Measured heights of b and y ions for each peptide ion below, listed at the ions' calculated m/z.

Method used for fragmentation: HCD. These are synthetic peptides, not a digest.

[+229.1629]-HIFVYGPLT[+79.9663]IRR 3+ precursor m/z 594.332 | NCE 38
moz 166.114 | rel_int 6 | annotation y2++
moz 175.119 | rel_int 58 | annotation y1+
moz 184.118 | rel_int 3 | annotation b1++
moz 222.656 | rel_int 20 | annotation y3++
moz 240.660 | rel_int 10 | annotation b2++
moz 314.194 | rel_int 60 | annotation b3++
moz 331.220 | rel_int 5 | annotation y2+
moz 363.729 | rel_int 19 | annotation b4++
moz 367.229 | rel_int 80 | annotation b1+
moz 418.231 | rel_int 2 | annotation y6++
moz 444.304 | rel_int 5 | annotation y3+
moz 445.260 | rel_int 4 | annotation b5++
moz 446.742 | rel_int 3 | annotation y7++
moz 473.771 | rel_int 5 | annotation b6++
moz 480.313 | rel_int 100 | annotation b2+
moz 627.382 | rel_int 93 | annotation b3+
moz 726.450 | rel_int 47 | annotation b4+
moz 889.513 | rel_int 10 | annotation b5+
moz 946.535 | rel_int 13 | annotation b6+

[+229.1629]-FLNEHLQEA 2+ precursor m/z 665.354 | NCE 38
moz 219.098 | rel_int 1 | annotation y2+
moz 347.156 | rel_int 3 | annotation y3+
moz 377.239 | rel_int 9 | annotation b1+
moz 435.737 | rel_int 100 | annotation b5++
moz 490.323 | rel_int 7 | annotation b2+
moz 492.279 | rel_int 17 | annotation b6++
moz 556.309 | rel_int 13 | annotation b7++
moz 597.299 | rel_int 1 | annotation y5+
moz 604.366 | rel_int 18 | annotation b3+
moz 733.408 | rel_int 67 | annotation b4+
moz 870.467 | rel_int 16 | annotation b5+
moz 983.551 | rel_int 2 | annotation b6+

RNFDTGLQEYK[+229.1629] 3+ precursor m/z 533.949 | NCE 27
moz 270.173 | rel_int 17 | annotation y2++
moz 317.651 | rel_int 1 | annotation b5++
moz 334.694 | rel_int 1 | annotation y3++
moz 346.162 | rel_int 4 | annotation b6++
moz 376.276 | rel_int 82 | annotation y1+
moz 398.724 | rel_int 9 | annotation y4++
moz 402.704 | rel_int 15 | annotation b7++
moz 418.220 | rel_int 2 | annotation b3+
moz 466.733 | rel_int 5 | annotation b8++
moz 531.254 | rel_int 12 | annotation b9++
moz 533.247 | rel_int 6 | annotation b4+
moz 539.339 | rel_int 98 | annotation y2+
moz 634.294 | rel_int 8 | annotation b5+
moz 668.382 | rel_int 69 | annotation y3+
moz 691.316 | rel_int 100 | annotation b6+
moz 796.440 | rel_int 13 | annotation y4+
moz 804.400 | rel_int 56 | annotation b7+
moz 932.458 | rel_int 13 | annotation b8+
moz 1061.501 | rel_int 8 | annotation b9+

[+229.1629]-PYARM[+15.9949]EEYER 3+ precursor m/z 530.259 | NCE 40
moz 175.119 | rel_int 100 | annotation y1+
moz 304.162 | rel_int 9 | annotation y2+
moz 359.216 | rel_int 22 | annotation b4++
moz 467.225 | rel_int 32 | annotation y3+
moz 490.286 | rel_int 45 | annotation b2+
moz 497.255 | rel_int 5 | annotation b6++
moz 561.323 | rel_int 27 | annotation b3+
moz 561.776 | rel_int 5 | annotation b7++
moz 596.267 | rel_int 30 | annotation y4+
moz 725.310 | rel_int 23 | annotation y5+

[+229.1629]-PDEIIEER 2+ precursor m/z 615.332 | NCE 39
moz 175.119 | rel_int 100 | annotation y1+
moz 304.162 | rel_int 77 | annotation y2+
moz 433.204 | rel_int 7 | annotation y3+
moz 442.250 | rel_int 44 | annotation b2+
moz 546.288 | rel_int 7 | annotation y4+
moz 571.292 | rel_int 61 | annotation b3+
moz 659.372 | rel_int 16 | annotation y5+
moz 684.377 | rel_int 57 | annotation b4+
moz 788.415 | rel_int 30 | annotation y6+
moz 797.461 | rel_int 26 | annotation b5+
moz 903.442 | rel_int 5 | annotation y7+
moz 926.503 | rel_int 26 | annotation b6+

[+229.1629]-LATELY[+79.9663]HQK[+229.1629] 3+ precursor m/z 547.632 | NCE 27
moz 321.200 | rel_int 93 | annotation y3++
moz 343.254 | rel_int 7 | annotation b1+
moz 376.276 | rel_int 74 | annotation y1+
moz 414.291 | rel_int 4 | annotation b2+
moz 442.715 | rel_int 30 | annotation y4++
moz 499.257 | rel_int 42 | annotation y5++
moz 504.334 | rel_int 100 | annotation y2+
moz 569.281 | rel_int 80 | annotation b7++
moz 614.302 | rel_int 3 | annotation y7++
moz 633.310 | rel_int 54 | annotation b8++
moz 641.393 | rel_int 28 | annotation y3+
moz 644.382 | rel_int 40 | annotation b4+
moz 649.821 | rel_int 9 | annotation y8++
moz 757.466 | rel_int 31 | annotation b5+
moz 884.423 | rel_int 3 | annotation y4+
moz 1000.495 | rel_int 28 | annotation b6+

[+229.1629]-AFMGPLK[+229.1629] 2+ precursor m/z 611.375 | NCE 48
moz 301.207 | rel_int 100 | annotation b1+
moz 376.276 | rel_int 47 | annotation y1+
moz 448.276 | rel_int 55 | annotation b2+
moz 579.316 | rel_int 16 | annotation b3+
moz 586.413 | rel_int 14 | annotation y3+
moz 636.338 | rel_int 16 | annotation b4+
moz 643.434 | rel_int 18 | annotation y4+
moz 733.390 | rel_int 1 | annotation b5+
moz 774.474 | rel_int 5 | annotation y5+
moz 846.474 | rel_int 1 | annotation b6+
moz 921.543 | rel_int 2 | annotation y6+